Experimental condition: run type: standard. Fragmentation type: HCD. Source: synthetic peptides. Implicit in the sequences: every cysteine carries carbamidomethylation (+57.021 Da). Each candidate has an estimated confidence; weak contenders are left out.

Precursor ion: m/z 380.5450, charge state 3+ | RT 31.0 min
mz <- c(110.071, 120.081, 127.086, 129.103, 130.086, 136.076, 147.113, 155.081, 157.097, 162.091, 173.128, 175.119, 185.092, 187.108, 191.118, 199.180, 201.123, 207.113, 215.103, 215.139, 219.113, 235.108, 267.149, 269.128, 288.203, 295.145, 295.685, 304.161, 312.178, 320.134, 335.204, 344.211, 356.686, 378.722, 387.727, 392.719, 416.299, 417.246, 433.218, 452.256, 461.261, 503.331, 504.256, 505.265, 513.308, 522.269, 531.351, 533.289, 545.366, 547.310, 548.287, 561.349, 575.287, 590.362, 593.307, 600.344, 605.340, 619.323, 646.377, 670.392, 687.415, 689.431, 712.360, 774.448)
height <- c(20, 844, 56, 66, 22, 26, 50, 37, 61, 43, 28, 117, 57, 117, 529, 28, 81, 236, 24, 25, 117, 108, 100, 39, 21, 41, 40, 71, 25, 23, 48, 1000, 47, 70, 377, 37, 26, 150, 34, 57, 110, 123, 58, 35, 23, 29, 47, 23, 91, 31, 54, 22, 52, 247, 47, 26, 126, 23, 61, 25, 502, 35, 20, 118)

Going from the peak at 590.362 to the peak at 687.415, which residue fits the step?
The gap amounts to 97.053; the matching residue is proline (P) at residue mass 97.053.

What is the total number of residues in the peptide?
Residue count: 10.

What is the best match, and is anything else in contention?
AFFSPSSLKR 0.99

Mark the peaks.
y1 175.12; y3 416.30; y4 503.33; y5 590.36; y5 2+ 295.69; y6 687.42; y6 2+ 344.21; y7 774.45; y7 2+ 387.73; y8 2+ 461.26; b2 219.11; y6-NH3 670.39; y6-H2O 2+ 335.20; y7-H2O 2+ 378.72; y8-H2O 2+ 452.26; a2 191.12; SP-CO internal 157.10; SL-CO internal 173.13; SP internal 185.09; SL internal 201.12; FS-CO internal 207.11; FS internal 235.11; FF-CO internal 267.15; FF internal 295.15; immonium F 120.08

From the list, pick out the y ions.
y1, y3, y4, y5, y6, y7 and y8.

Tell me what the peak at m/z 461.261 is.
m/z 461.261 is assigned as y8 2+, that is, the last 8 residues (FSPSSLKR), charge 2+.

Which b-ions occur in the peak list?
b2.